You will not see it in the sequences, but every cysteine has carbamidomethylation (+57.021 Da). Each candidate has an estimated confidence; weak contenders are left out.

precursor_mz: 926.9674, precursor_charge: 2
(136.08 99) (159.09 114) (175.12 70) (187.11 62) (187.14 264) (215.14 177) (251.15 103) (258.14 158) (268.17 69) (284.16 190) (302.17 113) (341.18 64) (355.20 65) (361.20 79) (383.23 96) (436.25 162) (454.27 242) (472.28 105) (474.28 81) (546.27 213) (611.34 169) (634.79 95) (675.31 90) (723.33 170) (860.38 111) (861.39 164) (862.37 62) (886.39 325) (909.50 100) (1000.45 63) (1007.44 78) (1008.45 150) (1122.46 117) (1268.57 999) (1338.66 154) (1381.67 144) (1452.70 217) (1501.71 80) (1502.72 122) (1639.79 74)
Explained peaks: 1268.57 (y9); 187.14 (a2); 454.27 (b5-H2O); 1452.70 (y11); 546.27 (y4); 284.16 (b3-H2O); 215.14 (b2); 861.39 (y6); 258.14 (internal SVA); 1008.45 (y7); 1381.67 (y10); 159.09 (imm. W); 302.17 (b3); 860.38 (internal PYFWEH); 472.28 (b5); 136.08 (imm. Y); 383.23 (b4-H2O); 634.79 (y9++); 675.31 (y5); 187.11 (internal SV)
Best candidate: TLSVALPYFWEHFDK
P(correct): 0.99
Mods: none | Calculated monoisotopic mass: 1851.9196 Da | Share of listed intensity explained: 63% | Source protein: Elongation factor 1-gamma (EEF1G, P26641) | Location: 302-316 | Taxon: Homo sapiens | Observed mass: 1851.920 Da | Order taken from the database: T1-L2, P7-Y8, H12-K15
Probable co-eluting peptide: LHLDEDYPCSLVGNWNTWYGEQDQAVHLWR (4+, m/z 926.18): 175.12 (y1); 251.15 (b2); 361.20 (y2); 474.28 (y3); 886.39 (b7); 909.50 (y7); 1338.66 (y11)

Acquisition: The sample was prepared from Homo sapiens. Sample conditions: run type: fraction series; strain: Hep3B; material: cells; health: hepatocellular carcinoma; method: Q Exactive, data-dependent LC-MS/MS; fraction: fraction 12. Fragmentation mode: HCD.